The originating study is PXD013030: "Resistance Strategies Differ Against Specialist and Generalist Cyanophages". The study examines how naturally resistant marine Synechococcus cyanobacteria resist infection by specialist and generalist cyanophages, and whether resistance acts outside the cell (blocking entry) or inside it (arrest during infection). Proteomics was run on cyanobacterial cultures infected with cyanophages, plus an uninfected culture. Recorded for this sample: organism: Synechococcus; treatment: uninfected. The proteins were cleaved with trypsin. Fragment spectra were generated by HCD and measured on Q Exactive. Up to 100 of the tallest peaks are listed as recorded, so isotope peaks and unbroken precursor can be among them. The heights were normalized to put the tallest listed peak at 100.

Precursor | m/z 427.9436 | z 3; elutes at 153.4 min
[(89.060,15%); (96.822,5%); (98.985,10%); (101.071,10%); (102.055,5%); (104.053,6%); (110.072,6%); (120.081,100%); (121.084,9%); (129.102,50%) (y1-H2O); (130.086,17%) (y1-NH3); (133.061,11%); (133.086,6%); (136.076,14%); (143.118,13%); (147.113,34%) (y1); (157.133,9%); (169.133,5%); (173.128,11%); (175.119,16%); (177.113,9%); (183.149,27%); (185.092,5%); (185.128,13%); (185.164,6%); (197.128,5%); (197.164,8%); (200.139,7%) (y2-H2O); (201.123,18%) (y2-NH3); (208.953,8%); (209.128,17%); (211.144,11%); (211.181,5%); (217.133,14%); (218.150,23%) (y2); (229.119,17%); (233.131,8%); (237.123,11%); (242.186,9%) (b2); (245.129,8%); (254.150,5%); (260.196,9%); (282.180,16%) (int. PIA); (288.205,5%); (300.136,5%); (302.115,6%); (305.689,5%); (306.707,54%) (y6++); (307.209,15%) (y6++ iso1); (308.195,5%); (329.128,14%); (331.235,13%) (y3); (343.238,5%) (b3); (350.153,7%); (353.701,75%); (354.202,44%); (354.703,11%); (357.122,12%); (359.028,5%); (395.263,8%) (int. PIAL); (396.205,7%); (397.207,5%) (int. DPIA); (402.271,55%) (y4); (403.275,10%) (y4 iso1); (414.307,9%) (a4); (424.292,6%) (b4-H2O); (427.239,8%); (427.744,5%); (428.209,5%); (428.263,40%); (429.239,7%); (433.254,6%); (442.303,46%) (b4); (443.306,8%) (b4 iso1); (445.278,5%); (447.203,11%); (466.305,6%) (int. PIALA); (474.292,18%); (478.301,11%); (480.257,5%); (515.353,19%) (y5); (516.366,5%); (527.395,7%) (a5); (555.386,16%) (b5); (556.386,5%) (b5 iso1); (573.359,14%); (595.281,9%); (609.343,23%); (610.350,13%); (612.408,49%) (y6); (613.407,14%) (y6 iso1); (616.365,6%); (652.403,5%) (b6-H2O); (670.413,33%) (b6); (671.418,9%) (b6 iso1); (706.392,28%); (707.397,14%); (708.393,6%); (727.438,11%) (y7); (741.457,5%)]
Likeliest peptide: KITVLDPIALAK
Assignment confidence: almost certain
Modifications: none
Formula: C60H108N14O16
Intensity explained: 40%
Bond coverage: 10 of 11
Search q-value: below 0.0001
Further peaks fit a co-eluting peptide: FPMAFIK (2+), giving 245.129 [b2] | 260.196 [y2] | 447.203 [b4] | 478.301 [y4] | 609.343 [y5] | 706.392 [y6]